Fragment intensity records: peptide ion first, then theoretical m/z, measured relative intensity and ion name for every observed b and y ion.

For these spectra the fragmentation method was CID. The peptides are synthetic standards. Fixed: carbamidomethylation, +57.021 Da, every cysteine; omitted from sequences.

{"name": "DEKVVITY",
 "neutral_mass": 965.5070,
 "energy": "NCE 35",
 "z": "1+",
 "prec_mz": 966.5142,
 "masses": [373.172,472.240,571.309,594.350,684.393,722.445,785.440,851.487],
 "heights": [70,350,519,10,999,80,569,180],
 "ion": ["b3","b4","b5","y5","b6","y6","b7","y7"]}

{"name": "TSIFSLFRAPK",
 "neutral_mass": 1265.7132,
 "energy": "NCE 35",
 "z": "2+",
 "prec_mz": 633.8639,
 "masses": [189.087,244.166,302.171,315.203,366.232,409.748,449.239,471.304,483.282,512.285,536.271,539.824,560.811,583.340,618.372,649.356,731.456,796.424,818.488,952.525,965.557,1023.562,1078.641],
 "heights": [20,180,80,100,10,50,50,250,380,30,30,689,20,220,779,10,430,10,999,270,799,519,90],
 "ion": ["b2","y2","b3","y3","y6²⁺","y7²⁺","b4","y4","y8²⁺","b9²⁺","b5","y9²⁺","b10²⁺","y10²⁺","y5","b6","y6","b7","y7","b8","y8","b9","y9"]}

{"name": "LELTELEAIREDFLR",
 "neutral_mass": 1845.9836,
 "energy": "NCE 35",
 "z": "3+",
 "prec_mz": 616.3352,
 "masses": [243.134,356.218,418.225,435.271,457.266,474.767,510.285,574.807,584.832,586.308,631.349,695.870,746.394,802.936,867.457],
 "heights": [210,40,50,20,20,20,50,40,10,20,160,200,589,999,160],
 "ion": ["b2","b3","y6²⁺","y3","b4","y7²⁺","y8²⁺","y9²⁺","b10²⁺","b5","y10²⁺","y11²⁺","y12²⁺","y13²⁺","y14²⁺"]}

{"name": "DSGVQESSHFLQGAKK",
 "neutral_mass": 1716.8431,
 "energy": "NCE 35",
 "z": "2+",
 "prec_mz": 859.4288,
 "masses": [260.088,346.245,359.156,403.266,487.215,531.325,551.804,594.270,616.257,644.409,658.299,680.354,686.810,703.289,722.329,729.889,758.399,786.376,790.321,791.477,801.915,927.380,928.536,1015.568,1074.449,1102.600,1187.533,1231.643,1315.591,1359.702,1372.613,1443.650,1571.745],
 "heights": [12,24,37,97,12,73,24,24,73,110,24,122,12,24,37,37,207,73,24,183,999,85,158,158,134,353,158,207,183,110,37,195,24],
 "ion": ["b3","y3","b4","y4","b5","y5","y10²⁺","b11²⁺","b6","y6","b12²⁺","y12²⁺","b13²⁺","b7","b14²⁺","y13²⁺","y14²⁺","b15²⁺","b8","y7","y15²⁺","b9","y8","y9","b10","y10","b11","y11","b12","y12","b13","b14","b15"]}

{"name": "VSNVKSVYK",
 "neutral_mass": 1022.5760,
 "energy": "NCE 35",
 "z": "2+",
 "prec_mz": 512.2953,
 "masses": [147.113,187.108,301.151,310.176,362.224,400.219,409.245,419.245,439.243,462.761,496.277,528.314,615.346,624.372,714.414,723.440,837.483,877.478,924.515],
 "heights": [30,50,120,120,10,110,30,470,20,999,250,60,30,390,80,150,190,200,70],
 "ion": ["y1","b2","b3","y2","y6²⁺","b4","y3","y7²⁺","b8²⁺","y8²⁺","y4","b5","b6","y5","b7","y6","y7","b8","y8"]}

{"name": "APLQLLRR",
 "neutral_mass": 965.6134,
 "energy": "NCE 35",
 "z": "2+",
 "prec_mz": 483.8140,
 "masses": [169.097,175.119,282.181,331.220,343.227,396.758,399.769,410.240,444.304,448.295,523.324,557.388,636.408,685.447,792.509,798.531,895.584],
 "heights": [150,639,90,70,170,70,290,260,120,589,90,130,100,230,999,90,20],
 "ion": ["b2","y1","b3","y2","y5²⁺","b7²⁺","y6²⁺","b4","y3","y7²⁺","b5","y4","b6","y5","b7","y6","y7"]}

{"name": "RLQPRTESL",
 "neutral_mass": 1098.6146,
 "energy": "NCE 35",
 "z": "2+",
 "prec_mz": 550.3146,
 "masses": [219.134,248.156,270.192,303.166,326.206,376.730,398.251,415.722,441.251,449.224,472.264,484.767,495.304,651.405,702.378,830.437,943.521,968.527],
 "heights": [30,20,10,30,80,50,190,10,310,180,50,999,330,10,90,60,90,20],
 "ion": ["y2","b4²⁺","b2","y5²⁺","b5²⁺","b6²⁺","b3","y7²⁺","b7²⁺","y4","y8²⁺","b8²⁺","b4","b5","y6","y7","y8","b8"]}

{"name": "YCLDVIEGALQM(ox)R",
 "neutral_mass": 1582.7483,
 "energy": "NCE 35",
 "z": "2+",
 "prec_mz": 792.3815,
 "masses": [322.154,324.101,346.181,410.703,437.185,450.213,516.779,552.212,563.297,574.292,630.834,634.334,651.281,691.356,710.850,764.365,820.398,893.407,933.482,950.429,1021.466,1032.551,1134.550,1147.578,1260.662,1262.609,1409.644],
 "heights": [120,200,50,40,60,260,20,210,470,30,120,210,340,939,50,999,899,390,769,70,270,190,220,240,280,90,70],
 "ion": ["y2","b2","y6²⁺","y7²⁺","b3","y3","y9²⁺","b4","y4","y10²⁺","y11²⁺","y5","b5","y6","y12²⁺","b6","y7","b7","y8","b8","b9","y9","b10","y10","y11","b11","b12"]}